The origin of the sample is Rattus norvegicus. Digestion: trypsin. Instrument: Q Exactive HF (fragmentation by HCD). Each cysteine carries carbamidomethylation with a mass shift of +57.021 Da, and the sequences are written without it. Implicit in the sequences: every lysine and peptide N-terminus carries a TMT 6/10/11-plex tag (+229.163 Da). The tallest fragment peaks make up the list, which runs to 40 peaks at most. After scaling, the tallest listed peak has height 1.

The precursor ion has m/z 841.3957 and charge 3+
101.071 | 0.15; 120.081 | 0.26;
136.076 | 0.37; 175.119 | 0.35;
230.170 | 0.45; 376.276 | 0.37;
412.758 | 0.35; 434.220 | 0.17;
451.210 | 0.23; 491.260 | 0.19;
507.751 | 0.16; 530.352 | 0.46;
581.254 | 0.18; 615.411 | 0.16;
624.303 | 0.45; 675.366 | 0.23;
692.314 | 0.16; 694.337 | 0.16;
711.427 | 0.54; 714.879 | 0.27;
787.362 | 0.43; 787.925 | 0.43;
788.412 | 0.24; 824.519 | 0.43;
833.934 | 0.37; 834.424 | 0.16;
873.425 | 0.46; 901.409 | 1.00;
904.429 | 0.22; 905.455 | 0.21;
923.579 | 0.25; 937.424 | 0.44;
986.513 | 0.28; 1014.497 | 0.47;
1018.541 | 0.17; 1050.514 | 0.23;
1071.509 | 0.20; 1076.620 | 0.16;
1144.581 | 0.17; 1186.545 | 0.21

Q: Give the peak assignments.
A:
- 175.119: y1
- 434.220: y3
- 581.254: y4
- 694.337: y5
- 937.424: y7
- 1050.514: y8
- 624.303: b3
- 787.362: b4
- 901.409: b5
- 1014.497: b6
- 1071.509: b7
- 1186.545: b8
- 873.425: y7-CH4SO
- 986.513: y8-CH4SO
- 1144.581: y10-CH4SO
- 101.071: immonium Q
- 136.076: immonium Y
- 230.170: cleaved tag

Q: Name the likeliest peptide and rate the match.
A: YCAYNIGDQSAINELM[Oxidation]QMR - 0.90 / YCAYNIGDQSAINELMQM[Oxidation]R - 0.10

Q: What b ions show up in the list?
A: b3, b4, b5, b6, b7 and b8.

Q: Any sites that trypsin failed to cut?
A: None.

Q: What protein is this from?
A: Signal recognition particle subunit SRP68 (Srp68, A0A8I6G2B2), residues 313 to 331.

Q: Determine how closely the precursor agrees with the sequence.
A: Taking 841.3940 as the calculated m/z, the error equals +2.0 ppm.